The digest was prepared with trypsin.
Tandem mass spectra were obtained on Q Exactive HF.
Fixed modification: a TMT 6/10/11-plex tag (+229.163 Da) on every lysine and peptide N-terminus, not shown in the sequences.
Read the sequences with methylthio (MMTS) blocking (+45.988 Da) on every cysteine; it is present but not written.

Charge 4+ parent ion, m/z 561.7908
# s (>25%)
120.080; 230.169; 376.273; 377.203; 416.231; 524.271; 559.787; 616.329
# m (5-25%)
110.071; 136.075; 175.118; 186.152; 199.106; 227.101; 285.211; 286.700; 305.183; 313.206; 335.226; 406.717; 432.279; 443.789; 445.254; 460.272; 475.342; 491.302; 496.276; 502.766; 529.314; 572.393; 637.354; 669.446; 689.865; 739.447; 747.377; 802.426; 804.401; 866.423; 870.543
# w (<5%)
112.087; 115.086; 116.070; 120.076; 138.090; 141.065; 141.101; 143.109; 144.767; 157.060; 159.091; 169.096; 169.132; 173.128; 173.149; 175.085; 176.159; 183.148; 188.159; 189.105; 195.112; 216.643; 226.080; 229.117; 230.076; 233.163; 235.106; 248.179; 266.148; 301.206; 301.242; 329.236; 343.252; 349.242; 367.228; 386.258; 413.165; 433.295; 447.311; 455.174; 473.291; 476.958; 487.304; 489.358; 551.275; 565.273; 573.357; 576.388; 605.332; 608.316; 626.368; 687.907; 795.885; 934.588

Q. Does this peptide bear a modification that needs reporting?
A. Yes, the peptide is modified: oxidation on M1.

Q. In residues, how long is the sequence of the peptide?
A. Residues: 14.

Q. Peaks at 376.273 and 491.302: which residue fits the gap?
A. Taking the difference yields 115.029, in agreement with aspartate (D), residue mass 115.027.

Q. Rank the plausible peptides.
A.
1. M[+15.9949]FLNDFLNDQNRDK - 99%

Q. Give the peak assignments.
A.
m/z 230.169: tag ion
m/z 120.080: imm F
m/z 376.273: y1
m/z 559.787: y7²⁺
m/z 616.329: y8²⁺
m/z 377.203: b1
m/z 524.271: b2
m/z 689.865: y9²⁺
m/z 637.354: b3
m/z 747.377: y10²⁺
m/z 866.423: b5
m/z 460.272: b2-CH4SO
m/z 802.426: b5-CH4SO
m/z 445.254: y5²⁺
m/z 502.766: y6²⁺
m/z 804.401: y11²⁺
m/z 496.276: a2
m/z 491.302: y2
m/z 795.885: y11-NH3²⁺
m/z 230.076: ND internal
m/z 573.357: b3-CH4SO
m/z 551.275: y7-NH3²⁺
m/z 473.291: y2-H2O
m/z 112.087: imm R-NH3

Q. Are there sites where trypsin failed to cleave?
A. 1 skipped, after R12.